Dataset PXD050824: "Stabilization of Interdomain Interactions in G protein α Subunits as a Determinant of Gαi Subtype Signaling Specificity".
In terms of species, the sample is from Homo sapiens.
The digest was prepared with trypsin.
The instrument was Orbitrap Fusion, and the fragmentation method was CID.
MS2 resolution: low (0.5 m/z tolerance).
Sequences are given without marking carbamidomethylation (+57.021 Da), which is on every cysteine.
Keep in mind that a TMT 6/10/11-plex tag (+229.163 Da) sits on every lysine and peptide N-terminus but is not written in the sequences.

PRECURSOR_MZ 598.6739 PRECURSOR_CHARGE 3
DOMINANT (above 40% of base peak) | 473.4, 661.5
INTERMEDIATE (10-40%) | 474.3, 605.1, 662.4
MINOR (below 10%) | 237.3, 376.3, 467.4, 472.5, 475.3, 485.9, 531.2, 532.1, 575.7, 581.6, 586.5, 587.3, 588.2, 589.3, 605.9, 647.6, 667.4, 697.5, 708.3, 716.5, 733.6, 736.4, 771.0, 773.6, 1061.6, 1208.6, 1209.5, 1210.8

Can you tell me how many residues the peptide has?
Length: 11 residues.

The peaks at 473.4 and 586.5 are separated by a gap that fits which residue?
For a gap of 113.1, the match is leucine or isoleucine (L/I), with residue mass 113.1.

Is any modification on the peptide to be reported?
No reportable modification.

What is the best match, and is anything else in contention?
MELLGCQFIPK (99%)

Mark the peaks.
y2 +PK 473.4, y2++ 237.3, y3 +I 586.5, b7 1061.6, b8 +F 1208.6, b8++ 605.1, b9++ +I 661.5, b2-H2O 472.5, y2 M+1 474.3, y3 M+1 587.3, b8 M+1 1209.5

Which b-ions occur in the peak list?
b7, b8 and b9.

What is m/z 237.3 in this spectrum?
What appears at m/z 237.3 is y2++, namely the last 2 residues (PK), charge 2+.